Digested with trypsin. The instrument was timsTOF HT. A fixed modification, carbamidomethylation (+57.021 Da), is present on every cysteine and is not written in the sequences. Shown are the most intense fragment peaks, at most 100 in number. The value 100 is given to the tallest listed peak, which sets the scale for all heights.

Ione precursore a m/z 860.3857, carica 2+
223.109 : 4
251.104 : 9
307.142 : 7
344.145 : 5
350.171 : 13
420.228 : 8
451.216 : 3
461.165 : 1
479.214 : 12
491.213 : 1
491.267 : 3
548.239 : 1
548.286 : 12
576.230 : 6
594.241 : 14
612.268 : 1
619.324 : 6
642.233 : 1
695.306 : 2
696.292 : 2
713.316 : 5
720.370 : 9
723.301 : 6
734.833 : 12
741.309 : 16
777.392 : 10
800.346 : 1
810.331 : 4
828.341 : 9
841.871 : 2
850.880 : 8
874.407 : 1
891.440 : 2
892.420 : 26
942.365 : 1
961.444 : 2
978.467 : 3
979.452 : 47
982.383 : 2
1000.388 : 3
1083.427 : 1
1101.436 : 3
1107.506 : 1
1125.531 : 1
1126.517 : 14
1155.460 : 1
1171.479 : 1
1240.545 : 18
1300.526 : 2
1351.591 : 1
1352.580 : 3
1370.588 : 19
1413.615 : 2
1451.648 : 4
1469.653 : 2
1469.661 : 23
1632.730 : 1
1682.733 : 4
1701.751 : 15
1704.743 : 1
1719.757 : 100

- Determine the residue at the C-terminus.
  Lysine, written K.

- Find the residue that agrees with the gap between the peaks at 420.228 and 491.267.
  The spacing of 71.039 matches alanine (A), whose residue mass is 71.037.

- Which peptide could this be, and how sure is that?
  SYVEDFSN[+0.9840]GTAGALCK
Conf.: 0.99
Alternative assignments: none found

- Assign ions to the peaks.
  223.109,a2
251.104,b2
307.142,y2
344.145,internal-VED
350.171,b3
420.228,y3
451.216,a4
479.214,b4
491.213,internal-VEDF
491.267,y4
548.286,y5
576.230,b5-18
594.241,b5
612.268,y12-18^2+
619.324,y6
713.316,a6
720.370,y7
723.301,b6-18
741.309,b6
777.392,y8
800.346,a7
810.331,b7-18
828.341,b7
874.407,y9-18
892.420,y9
961.444,y10-18
979.452,y10
982.383,b9-18
1000.388,b9
1083.427,b10-18
1101.436,b10
1126.517,y11
1300.526,b13
1352.580,y13-18
1370.588,y13
1413.615,b14
1451.648,y14-18
1469.661,y14
1632.730,y15
1719.757,precursor